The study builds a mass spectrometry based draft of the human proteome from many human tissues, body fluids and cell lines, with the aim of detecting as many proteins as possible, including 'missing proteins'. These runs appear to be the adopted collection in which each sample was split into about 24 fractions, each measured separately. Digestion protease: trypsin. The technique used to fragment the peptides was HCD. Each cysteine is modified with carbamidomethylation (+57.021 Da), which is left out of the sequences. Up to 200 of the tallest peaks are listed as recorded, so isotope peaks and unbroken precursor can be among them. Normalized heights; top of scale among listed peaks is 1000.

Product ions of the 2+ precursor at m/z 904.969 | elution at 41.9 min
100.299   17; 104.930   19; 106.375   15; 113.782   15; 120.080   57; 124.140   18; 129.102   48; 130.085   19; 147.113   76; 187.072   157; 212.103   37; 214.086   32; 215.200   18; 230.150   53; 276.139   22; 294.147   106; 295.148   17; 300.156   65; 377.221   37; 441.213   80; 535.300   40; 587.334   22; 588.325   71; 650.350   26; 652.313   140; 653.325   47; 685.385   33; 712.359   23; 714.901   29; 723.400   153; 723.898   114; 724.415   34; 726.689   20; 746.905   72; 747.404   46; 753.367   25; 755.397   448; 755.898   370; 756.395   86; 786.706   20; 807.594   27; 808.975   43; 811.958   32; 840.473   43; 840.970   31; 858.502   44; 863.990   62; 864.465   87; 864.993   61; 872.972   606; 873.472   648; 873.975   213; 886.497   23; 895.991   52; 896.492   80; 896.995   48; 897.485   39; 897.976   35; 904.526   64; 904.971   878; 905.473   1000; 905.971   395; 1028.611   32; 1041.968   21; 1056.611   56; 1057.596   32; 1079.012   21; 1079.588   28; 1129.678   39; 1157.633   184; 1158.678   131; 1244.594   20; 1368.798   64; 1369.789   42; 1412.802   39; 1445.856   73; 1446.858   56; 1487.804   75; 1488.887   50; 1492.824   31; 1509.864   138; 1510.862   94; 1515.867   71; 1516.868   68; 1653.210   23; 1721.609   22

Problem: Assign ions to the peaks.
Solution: y1 +K (147.113), y2 +M[+15.9949] (294.147), y3 +F (441.213), y5 +PN (652.313), y6 +T (753.367), y13++ (755.397), b2 +EG (187.072), b3 +I (300.156), b11 (1157.633), y1-H2O (129.102), y1-NH3 (130.085), y2-CH4SO (230.150), y2-H2O (276.139), y3-CH4SO (377.221), y13-CH4SO++ (723.400), b7-H2O (712.359), parent-CH4SO++ (872.972), parent++ (904.971), internal PGLYR (587.334), immonium F (120.080), y2 iso1 (295.148), y13-CH4SO++ iso1 (723.898), y13++ iso1 (755.898), y13++ iso2 (756.395), parent-CH4SO++ iso1 (873.472), parent-CH4SO++ iso2 (873.975), parent++ iso1 (905.473), parent++ iso2 (905.971)

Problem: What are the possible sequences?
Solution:
- EGIPGLYRGITPNFM[+15.9949]K, very strong

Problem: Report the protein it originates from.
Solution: Mitochondrial adenyl nucleotide antiporter SLC25A24 (SLC25A24, Q6NUK1), residues 438 to 453.